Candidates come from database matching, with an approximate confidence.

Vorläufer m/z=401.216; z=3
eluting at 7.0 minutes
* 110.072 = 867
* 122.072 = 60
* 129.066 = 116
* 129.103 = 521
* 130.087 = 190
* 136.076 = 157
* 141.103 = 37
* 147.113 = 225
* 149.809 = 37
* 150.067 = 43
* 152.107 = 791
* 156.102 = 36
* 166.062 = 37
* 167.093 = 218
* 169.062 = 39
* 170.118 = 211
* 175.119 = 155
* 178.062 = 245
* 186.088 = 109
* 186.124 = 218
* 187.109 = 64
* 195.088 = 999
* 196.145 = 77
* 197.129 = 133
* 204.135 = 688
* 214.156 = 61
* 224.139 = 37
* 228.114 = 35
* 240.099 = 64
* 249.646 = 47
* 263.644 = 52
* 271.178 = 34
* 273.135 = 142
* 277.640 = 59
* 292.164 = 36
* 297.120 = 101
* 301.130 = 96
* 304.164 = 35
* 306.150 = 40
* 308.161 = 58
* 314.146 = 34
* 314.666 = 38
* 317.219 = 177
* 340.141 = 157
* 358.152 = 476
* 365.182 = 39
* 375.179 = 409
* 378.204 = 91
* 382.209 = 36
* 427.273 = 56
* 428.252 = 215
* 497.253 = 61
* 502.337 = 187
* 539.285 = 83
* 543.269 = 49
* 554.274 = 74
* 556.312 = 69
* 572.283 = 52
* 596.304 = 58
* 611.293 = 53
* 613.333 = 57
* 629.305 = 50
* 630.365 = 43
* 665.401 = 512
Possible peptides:
- GHYK(hib)GQQIGK: 90%
Chemical formula: C53H84N16O16
Calculated mass: 1200.6251 Da
Stretches of unproven order: none
Labelled peaks:
* 110.072 = 867 (Imm-H)
* 122.072 = 60 (unassigned)
* 129.066 = 116 (unassigned)
* 129.103 = 521 (y1-H2O)
* 130.087 = 190 (y1-NH3)
* 136.076 = 157 (Imm-Y)
* 141.103 = 37 (unassigned)
* 147.113 = 225 (y1)
* 149.809 = 37 (unassigned)
* 150.067 = 43 (unassigned)
* 152.107 = 791 (unassigned)
* 156.102 = 36 (unassigned)
* 166.062 = 37 (unassigned)
* 167.093 = 218 (a2)
* 169.062 = 39 (unassigned)
* 170.118 = 211 (unassigned)
* 175.119 = 155 (unassigned)
* 178.062 = 245 (unassigned)
* 186.088 = 109 (int GQ)
* 186.124 = 218 (y2-H2O)
* 187.109 = 64 (y2-NH3)
* 195.088 = 999 (b2)
* 196.145 = 77 (unassigned)
* 197.129 = 133 (unassigned)
* 204.135 = 688 (y2)
* 214.156 = 61 (unassigned)
* 224.139 = 37 (unassigned)
* 228.114 = 35 (unassigned)
* 240.099 = 64 (unassigned)
* 249.646 = 47 (unassigned)
* 263.644 = 52 (unassigned)
* 271.178 = 34 (unassigned)
* 273.135 = 142 (int HY-CO)
* 277.640 = 59 (b4-H2O^2)
* 292.164 = 36 (unassigned)
* 297.120 = 101 (unassigned)
* 301.130 = 96 (int HY)
* 304.164 = 35 (unassigned)
* 306.150 = 40 (b5-H2O^2)
* 308.161 = 58 (unassigned)
* 314.146 = 34 (int GQQ)
* 314.666 = 38 (unassigned)
* 317.219 = 177 (y3)
* 340.141 = 157 (b3-H2O)
* 358.152 = 476 (b3)
* 365.182 = 39 (unassigned)
* 375.179 = 409 (unassigned)
* 378.204 = 91 (int YK(hib))
* 382.209 = 36 (y9^3)
* 427.273 = 56 (unassigned)
* 428.252 = 215 (y4-NH3)
* 497.253 = 61 (unassigned)
* 502.337 = 187 (unassigned)
* 539.285 = 83 (unassigned)
* 543.269 = 49 (unassigned)
* 554.274 = 74 (b4-H2O)
* 556.312 = 69 (y5-NH3)
* 572.283 = 52 (b4)
* 596.304 = 58 (unassigned)
* 611.293 = 53 (b5-H2O)
* 613.333 = 57 (y6-NH3)
* 629.305 = 50 (b5)
* 630.365 = 43 (y6)
* 665.401 = 512 (unassigned)

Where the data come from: The sample was obtained from Mus musculus. For digestion, trypsin was used. Instrument used: Q Exactive Plus. Fragmentation used: HCD.